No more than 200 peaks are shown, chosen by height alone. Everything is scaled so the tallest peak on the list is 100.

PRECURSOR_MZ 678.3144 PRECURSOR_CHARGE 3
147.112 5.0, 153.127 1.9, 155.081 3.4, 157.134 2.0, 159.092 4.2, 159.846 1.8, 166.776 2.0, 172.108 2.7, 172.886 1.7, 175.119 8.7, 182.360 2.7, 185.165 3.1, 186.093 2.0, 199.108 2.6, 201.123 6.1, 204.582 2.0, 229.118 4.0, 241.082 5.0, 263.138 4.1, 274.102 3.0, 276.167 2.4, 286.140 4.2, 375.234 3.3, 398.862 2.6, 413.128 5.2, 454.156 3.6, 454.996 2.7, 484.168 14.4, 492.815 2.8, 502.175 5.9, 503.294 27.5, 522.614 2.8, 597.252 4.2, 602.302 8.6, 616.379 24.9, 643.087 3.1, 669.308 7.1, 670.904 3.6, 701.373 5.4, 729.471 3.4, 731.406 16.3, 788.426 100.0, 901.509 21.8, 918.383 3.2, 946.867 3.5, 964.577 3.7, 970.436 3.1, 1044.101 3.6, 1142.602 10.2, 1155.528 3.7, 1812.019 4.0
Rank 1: EEGDALEDDGTLGDIQVTR [secure, 99%]
Modifications: none
Monoisotopic mass: 2031.9233 Da
Protein's organism: Mus musculus
Measured neutral mass: 2031.921 Da
What each peak is: 175.119 y1 | 276.167 y2 | 375.234 y3 | 503.294 y4 | 616.379 y5 | 731.406 y6 | 788.426 y7 | 901.509 y8 | 502.175 b5 | 241.082 b2-H2O | 413.128 b4-H2O | 484.168 b5-H2O | 597.252 b6-H2O | 201.123 int VT | 229.118 int DI | 274.102 int DGT | 286.140 int LGD

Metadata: organism=Mus musculus. Sample details: material: RNA pull-down eluate from differentiated neuronal cell lysate; extract: desthiobiotinylated RNA affinity purification. Cleavage enzyme: trypsin. The instrument used was Q Exactive HF. Charge deconvolution was applied to those fragments whose charge was readable.